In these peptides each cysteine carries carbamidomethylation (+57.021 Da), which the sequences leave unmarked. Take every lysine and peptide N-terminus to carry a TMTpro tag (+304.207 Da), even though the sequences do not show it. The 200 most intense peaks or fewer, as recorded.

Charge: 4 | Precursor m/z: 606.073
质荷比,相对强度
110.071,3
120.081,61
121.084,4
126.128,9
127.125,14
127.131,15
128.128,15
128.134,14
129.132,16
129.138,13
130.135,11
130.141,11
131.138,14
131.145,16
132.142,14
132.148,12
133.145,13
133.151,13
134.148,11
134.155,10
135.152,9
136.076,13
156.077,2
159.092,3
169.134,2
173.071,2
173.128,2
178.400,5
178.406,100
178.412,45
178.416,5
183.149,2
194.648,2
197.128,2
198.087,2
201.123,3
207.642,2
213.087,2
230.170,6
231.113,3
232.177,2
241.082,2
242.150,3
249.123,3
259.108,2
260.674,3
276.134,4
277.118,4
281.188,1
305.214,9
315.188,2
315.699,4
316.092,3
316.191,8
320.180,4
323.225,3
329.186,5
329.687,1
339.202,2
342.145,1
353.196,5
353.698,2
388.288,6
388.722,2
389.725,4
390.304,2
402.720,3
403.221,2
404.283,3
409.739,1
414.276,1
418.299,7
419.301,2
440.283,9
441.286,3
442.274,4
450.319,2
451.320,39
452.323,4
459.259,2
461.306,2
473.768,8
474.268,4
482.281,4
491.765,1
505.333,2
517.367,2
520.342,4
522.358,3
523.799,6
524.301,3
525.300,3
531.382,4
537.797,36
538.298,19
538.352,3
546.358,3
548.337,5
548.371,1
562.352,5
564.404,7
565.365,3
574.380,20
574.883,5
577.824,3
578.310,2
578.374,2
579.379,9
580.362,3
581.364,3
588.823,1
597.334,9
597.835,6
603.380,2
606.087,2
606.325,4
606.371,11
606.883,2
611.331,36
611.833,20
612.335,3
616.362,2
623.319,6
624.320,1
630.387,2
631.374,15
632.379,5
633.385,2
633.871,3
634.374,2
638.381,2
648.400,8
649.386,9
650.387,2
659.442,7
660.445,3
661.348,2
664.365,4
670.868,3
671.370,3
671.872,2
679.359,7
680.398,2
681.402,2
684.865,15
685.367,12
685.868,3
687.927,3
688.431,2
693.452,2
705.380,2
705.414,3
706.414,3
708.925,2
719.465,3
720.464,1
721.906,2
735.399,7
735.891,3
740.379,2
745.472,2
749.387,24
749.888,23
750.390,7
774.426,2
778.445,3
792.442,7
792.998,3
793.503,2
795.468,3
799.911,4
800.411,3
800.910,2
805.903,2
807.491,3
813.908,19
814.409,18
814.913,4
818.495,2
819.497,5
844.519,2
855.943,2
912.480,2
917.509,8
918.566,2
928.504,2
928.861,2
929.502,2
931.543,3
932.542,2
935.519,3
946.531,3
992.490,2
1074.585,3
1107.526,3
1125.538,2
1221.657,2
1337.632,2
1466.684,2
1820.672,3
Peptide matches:
- REDIQQFFEEFQS(-18.01)K (0.85)
Calculated monoisotopic mass: 2420.2622 Da
Bonds covered: 11 of 13
Protein: Putative E3 ubiquitin-protein ligase UBR7 (UBR7, Q8N806)
Organism: Homo sapiens
Observed mass: 2420.263 Da
Residues whose order the peaks leave open: R1-D3
Peak labels: 120.081 = immonium F; 451.320 = y1; 611.331 = b7^2; 537.797 = b6^2; 749.387 = b9^2; 749.888 = b9^2 isotope; 611.833 = b7^2 isotope; 813.908 = b10^2; 538.298 = b6^2 isotope; 814.409 = b10^2 isotope; 129.132 = reporter; 131.145 = reporter; 128.128 = reporter; 631.374 = y3-NH3; 127.131 = reporter; 684.865 = b8^2; 132.142 = reporter; 128.134 = reporter; 131.138 = reporter; 127.125 = reporter; 133.151 = reporter; 129.138 = reporter; 133.145 = reporter; 132.148 = reporter; 685.367 = b8^2 isotope; 130.135 = reporter; 130.141 = reporter; 134.148 = reporter; 134.155 = reporter; 135.152 = reporter; 305.214 = intact tag; 126.128 = reporter; 473.768 = b5^2; 648.400 = y3; 316.191 = y3-NH3^2; 750.390 = b9^2 2nd isotope; 632.379 = y3-NH3 isotope; 353.196 = b3^2; 452.323 = y1 isotope; 315.699 = y3-H2O^2; 474.268 = b5^2 isotope; 814.913 = b10^2 2nd isotope; 520.342 = y2; 121.084 = immonium F isotope; 389.725 = y4-NH3^2; 685.868 = b8^2 2nd isotope; 795.468 = y4; 612.335 = b7^2 2nd isotope; 946.531 = b5; 260.674 = y2^2; 778.445 = y4-NH3; 1074.585 = b6; 1221.657 = b7; 929.502 = b5-NH3; 705.380 = b3; 353.698 = b3^2 isotope; 633.385 = y3-NH3 2nd isotope; 740.379 = b9-H2O^2; 630.387 = y3-H2O; 409.739 = b4^2

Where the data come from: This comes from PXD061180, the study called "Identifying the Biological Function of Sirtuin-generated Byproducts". This one is from Homo sapiens. Conditions of this sample: strain: HCT116; material: cell lysate; extract: soluble fraction after 48-58 °C heat gradient; multiplexed treatments: water control, O-acetyl-ADP-ribose, ADP-ribose, nicotinamide, NAD, AMP (1 mM each). Enzymatic digestion was performed using trypsin. Instrument: Orbitrap Fusion Lumos; fragmentation: HCD.